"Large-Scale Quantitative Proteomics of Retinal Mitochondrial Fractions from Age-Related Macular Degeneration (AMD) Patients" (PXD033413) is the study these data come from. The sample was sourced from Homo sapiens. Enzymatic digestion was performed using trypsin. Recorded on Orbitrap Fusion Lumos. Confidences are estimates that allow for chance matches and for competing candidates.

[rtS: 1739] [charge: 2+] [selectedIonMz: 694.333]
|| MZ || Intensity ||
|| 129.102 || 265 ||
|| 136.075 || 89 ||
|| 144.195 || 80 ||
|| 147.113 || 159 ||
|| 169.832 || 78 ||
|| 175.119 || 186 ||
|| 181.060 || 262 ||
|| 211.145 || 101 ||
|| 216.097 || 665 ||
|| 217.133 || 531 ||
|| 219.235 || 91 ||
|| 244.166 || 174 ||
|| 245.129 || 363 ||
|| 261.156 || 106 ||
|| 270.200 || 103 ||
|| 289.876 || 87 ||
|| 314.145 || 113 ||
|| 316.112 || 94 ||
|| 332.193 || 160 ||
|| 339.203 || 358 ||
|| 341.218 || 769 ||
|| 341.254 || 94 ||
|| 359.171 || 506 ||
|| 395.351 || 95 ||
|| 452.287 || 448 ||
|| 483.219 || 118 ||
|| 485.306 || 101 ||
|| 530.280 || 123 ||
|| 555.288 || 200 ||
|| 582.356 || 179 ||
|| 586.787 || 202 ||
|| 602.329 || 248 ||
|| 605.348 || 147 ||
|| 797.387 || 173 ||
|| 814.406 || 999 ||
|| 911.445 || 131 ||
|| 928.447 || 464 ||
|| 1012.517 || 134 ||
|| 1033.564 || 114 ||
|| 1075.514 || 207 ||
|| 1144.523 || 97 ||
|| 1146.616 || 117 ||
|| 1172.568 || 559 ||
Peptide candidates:
  SQPFNPDAAQANK (very high)
Elemental formula: C59H90N18O21; Monoisotopic mass: 1386.6528 Da; Bond coverage: 8 of 12; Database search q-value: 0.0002; Protein match: Rap guanine nucleotide exchange factor 4 (RAPGEF4, Q8WZA2); Protein positions: 966-978; Protein's organism: Homo sapiens; Measured neutral mass: 1386.651 Da; Order taken from the database: S1-Q2, P6-D7, A8-Q10
Fragment annotation: y1 (147.113) | y2 (261.156) | y3 (332.193) | y6 (602.329) | y8 (814.406) | y9 (928.447) | y10 (1075.514) | y11 (1172.568) | y11 2+ (586.787) | b2 (216.097) | y1-H2O (129.102) | QAN internal (314.145) | PFN internal (359.171) | PDAAQ internal (483.219)